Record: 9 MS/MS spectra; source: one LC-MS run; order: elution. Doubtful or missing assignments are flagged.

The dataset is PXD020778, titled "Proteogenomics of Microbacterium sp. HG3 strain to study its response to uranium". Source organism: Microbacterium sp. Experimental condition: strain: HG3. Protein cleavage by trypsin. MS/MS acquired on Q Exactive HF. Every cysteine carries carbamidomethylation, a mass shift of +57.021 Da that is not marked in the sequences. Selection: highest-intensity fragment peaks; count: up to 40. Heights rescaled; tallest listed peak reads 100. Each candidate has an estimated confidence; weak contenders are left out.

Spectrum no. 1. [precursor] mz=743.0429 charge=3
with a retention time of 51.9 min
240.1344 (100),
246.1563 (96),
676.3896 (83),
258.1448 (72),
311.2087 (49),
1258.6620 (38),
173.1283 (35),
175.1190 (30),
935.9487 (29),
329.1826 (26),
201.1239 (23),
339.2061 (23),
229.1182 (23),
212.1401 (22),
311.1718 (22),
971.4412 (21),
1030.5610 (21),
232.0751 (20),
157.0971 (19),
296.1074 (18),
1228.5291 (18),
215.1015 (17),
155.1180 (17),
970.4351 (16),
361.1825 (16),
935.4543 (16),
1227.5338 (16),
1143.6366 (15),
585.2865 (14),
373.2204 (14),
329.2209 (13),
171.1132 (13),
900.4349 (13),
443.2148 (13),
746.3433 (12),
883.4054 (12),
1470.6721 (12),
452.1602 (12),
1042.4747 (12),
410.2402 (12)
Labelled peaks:
175.1190	y1 +R
373.2204	y3 +PT
676.3896	y5 +FR
935.4543	y16 2+
157.0971	b2 +VG
258.1448	b3 +T
240.1344	b3-H2O
339.2061	b4-H2O
410.2402	b5-H2O
329.1826	GTVA internal
452.1602	CYQ internal
585.2865	PSATID internal
935.9487	y16 2+ M+1
Assignment: VGTVACYQSPSATIDFRPTR selected as M+1
Confidence: fairly confident
Measured neutral mass: 2226.107 Da (M+1 peak)

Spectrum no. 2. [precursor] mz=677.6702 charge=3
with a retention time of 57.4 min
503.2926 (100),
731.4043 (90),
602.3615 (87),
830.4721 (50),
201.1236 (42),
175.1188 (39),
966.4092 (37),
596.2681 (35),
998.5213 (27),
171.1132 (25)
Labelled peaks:
175.1188	y1 +R
503.2926	y5
602.3615	y6 +V
731.4043	y7 +E
830.4721	y8 +V
596.2681	b6
966.4092	b10
171.1132	AV internal
Assignment: NPPSAEPGTDYAVEVGTAVR selected as M+1
Confidence: fairly confident
Measured neutral mass: 2029.989 Da (M+1 peak)

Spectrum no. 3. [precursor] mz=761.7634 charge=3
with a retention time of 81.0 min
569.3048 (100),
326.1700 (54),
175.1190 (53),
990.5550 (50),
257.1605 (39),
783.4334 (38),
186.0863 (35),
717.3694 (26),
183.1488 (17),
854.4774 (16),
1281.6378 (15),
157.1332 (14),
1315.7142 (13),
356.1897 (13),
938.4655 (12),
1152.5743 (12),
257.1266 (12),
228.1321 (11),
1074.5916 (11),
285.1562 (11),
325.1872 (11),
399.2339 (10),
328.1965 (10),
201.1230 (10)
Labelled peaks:
175.1190	y1 +R
569.3048	y5
285.1562	y5 2+
783.4334	y7 +TL
854.4774	y8 +A
990.5550	b10
1315.7142	b13 +PID
326.1700	PID internal
Assignment: KGPGPLPITEPIDLATLPPAER selected as M+1
Confidence: fairly confident
Measured neutral mass: 2282.268 Da (M+1 peak)

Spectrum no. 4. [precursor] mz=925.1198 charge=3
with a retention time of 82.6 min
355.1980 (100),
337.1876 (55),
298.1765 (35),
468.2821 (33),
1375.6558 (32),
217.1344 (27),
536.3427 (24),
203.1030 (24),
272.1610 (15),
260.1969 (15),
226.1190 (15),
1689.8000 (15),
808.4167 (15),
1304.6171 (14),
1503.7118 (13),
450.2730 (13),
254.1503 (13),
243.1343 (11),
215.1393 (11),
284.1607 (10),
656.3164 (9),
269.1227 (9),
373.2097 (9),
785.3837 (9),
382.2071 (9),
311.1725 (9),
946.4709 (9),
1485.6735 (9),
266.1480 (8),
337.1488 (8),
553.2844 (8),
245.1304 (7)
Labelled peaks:
260.1969	y2 +IK
536.3427	y4 +YL
1304.6171	y10
1375.6558	y11 +A
1503.7118	y12 +Q
1689.8000	y13 +W
272.1610	b3 +AVT
373.2097	b4 +T
382.2071	y6-NH3 2+
1485.6735	y12-H2O
254.1503	b3-H2O
355.1980	b4-H2O
468.2821	b5-H2O
203.1030	TT internal
215.1393	TI internal
217.1344	PF-CO internal
226.1190	PAG internal
243.1343	IE internal
245.1304	PF internal
Assignment: AVTTIEPAGPFWQAEEEHQ[+0.9840]DYLIK
Confidence: leaning
Measured neutral mass: 2772.338 Da

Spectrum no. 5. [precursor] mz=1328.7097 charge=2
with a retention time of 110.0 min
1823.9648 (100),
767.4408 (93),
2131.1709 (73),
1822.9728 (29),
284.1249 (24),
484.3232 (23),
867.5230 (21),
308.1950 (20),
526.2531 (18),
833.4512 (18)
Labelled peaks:
484.3232	y4
767.4408	y7 +PGE
1823.9648	y17
2131.1709	y20 +PPL
284.1249	b3 +APD
526.2531	b5 +LE
833.4512	b8 +PPL
Assignment: APDLEPPLPEGAN[+0.9840]IEFVVPGEPLVR
Confidence: doubtful
Close rivals: APDLEPPLPEGANIEFVVPGEPLVR selected as M+1 (doubtful)
Measured neutral mass: 2655.405 Da

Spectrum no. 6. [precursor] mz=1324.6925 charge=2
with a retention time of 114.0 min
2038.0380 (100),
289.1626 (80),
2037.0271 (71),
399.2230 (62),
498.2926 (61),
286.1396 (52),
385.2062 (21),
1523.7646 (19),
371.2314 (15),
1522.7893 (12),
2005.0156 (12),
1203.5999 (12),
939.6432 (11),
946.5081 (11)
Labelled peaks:
946.5081	y9
1203.5999	y12 +AAD
286.1396	b3 +GDL
399.2230	b4 +I
498.2926	b5 +V
371.2314	a4
Assignment: GDLIVIPTDTVYGVAADAFSPAAVQR selected as M+2
Confidence: tentative
Measured neutral mass: 2647.370 Da (M+2 peak)

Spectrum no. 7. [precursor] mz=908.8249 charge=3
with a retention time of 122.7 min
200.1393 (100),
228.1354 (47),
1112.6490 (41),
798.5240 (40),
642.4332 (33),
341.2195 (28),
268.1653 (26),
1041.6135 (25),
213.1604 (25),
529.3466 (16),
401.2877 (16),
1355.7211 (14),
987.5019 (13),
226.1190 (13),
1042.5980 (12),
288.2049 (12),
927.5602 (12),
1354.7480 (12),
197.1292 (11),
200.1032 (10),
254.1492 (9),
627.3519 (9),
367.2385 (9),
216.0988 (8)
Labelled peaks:
288.2049	y2 +LR
401.2877	y3 +L
529.3466	y4 +Q
642.4332	y5 +L
798.5240	y7 +GV
927.5602	y8 +Q[+0.9840]
1041.6135	y9 +N
1112.6490	y10 +A
1354.7480	y12 +NQ
228.1354	b2 +NI
341.2195	b3 +L
627.3519	b6 +SQA
987.5019	b10
200.1393	a2
200.1032	QA internal
213.1604	VL internal
216.0988	SQ internal
Assignment: NILSQAGTAMLAQANQANQ[+0.9840]GVLQLLR
Confidence: fairly confident
Close rivals: NILSQAGTAMLAQANQAN[+0.9840]QGVLQLLR (doubtful)
Measured neutral mass: 2723.453 Da

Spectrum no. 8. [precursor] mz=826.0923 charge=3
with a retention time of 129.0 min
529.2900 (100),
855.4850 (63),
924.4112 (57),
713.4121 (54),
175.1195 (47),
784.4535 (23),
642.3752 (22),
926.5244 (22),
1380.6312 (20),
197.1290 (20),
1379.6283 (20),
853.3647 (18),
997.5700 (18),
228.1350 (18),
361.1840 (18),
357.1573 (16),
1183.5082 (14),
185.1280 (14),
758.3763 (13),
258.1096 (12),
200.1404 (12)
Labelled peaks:
175.1195	y1 +R
361.1840	y3 +GE
853.3647	y7
924.4112	y8 +A
1183.5082	y10 +CV
1379.6283	y12 +PV
855.4850	b8
357.1573	PVC internal
1380.6312	y12 M+1
Assignment: LDILTGLEQIPVCVAYDVDGER selected as M+1
Confidence: fairly confident
Measured neutral mass: 2475.255 Da (M+1 peak)

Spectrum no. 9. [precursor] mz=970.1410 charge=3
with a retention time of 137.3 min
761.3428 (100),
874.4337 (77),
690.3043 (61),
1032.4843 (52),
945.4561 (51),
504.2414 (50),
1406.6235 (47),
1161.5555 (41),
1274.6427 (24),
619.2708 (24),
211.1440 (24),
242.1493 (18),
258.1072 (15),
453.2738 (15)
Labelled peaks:
504.2414	y4
619.2708	y5 +D
690.3043	y6 +A
761.3428	y7 +A
874.4337	y8 +I
945.4561	y9 +A
1032.4843	y10 +S
1161.5555	y11 +E
1274.6427	y12 +I
211.1440	PI internal
242.1493	GAL internal
258.1072	AAD internal
453.2738	PIIE internal
Assignment: AYNLDQVM[+15.9949]DGALDPIIESAIAADEEAR selected as M+2
Confidence: fairly confident
Measured neutral mass: 2907.401 Da (M+2 peak)